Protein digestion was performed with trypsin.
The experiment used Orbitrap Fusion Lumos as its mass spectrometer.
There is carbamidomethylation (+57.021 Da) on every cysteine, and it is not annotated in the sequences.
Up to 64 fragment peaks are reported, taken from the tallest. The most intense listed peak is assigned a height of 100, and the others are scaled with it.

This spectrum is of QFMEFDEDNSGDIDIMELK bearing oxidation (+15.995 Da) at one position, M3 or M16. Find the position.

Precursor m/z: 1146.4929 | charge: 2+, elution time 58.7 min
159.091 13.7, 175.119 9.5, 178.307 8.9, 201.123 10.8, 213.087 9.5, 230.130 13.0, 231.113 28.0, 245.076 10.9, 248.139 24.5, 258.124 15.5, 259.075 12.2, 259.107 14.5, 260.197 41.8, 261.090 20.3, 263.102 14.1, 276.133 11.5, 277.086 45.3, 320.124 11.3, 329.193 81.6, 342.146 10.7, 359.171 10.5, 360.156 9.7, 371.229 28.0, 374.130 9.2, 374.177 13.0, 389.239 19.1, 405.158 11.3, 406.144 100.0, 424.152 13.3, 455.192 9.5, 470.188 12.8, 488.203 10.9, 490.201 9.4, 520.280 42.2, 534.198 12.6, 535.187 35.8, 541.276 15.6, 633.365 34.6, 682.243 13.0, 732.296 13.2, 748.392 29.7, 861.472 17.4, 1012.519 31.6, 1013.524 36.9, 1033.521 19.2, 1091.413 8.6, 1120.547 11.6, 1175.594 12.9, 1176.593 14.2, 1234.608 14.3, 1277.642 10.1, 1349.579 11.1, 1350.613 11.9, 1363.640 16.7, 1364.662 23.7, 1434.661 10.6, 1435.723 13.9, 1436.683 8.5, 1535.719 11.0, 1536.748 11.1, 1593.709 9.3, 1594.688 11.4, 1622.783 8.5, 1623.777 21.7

The peptide is QFM[+15.9949]EFDEDNSGDIDIMELK; the site is M3. Putting the modification on M3 matches y4 at 520.280, y5 at 633.365 and y6 at 748.392; putting it on M16 does not.

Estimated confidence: 98%
Marked peaks:
245.076: int DE
248.139: a2
258.124: b2-H2O
259.075: int M[+15.9949]E-H2O
259.107: b2-NH3
260.197: y2
261.090: int ME
263.102: int FD
276.133: b2
277.086: int M[+15.9949]E
359.171: b3-CH4SO
360.156: int DIM
371.229: y3-H2O
374.130: int DNSG
374.177: int IME
389.239: y3
405.158: b3-H2O
406.144: b3-NH3
424.152: int FM[+15.9949]E
520.280: y4
534.198: b4-H2O
535.187: b4-NH3
633.365: y5
682.243: b5-NH3
748.392: y6
861.472: y7
1033.521: y9
1120.547: y10
1234.608: y11
1593.709: y14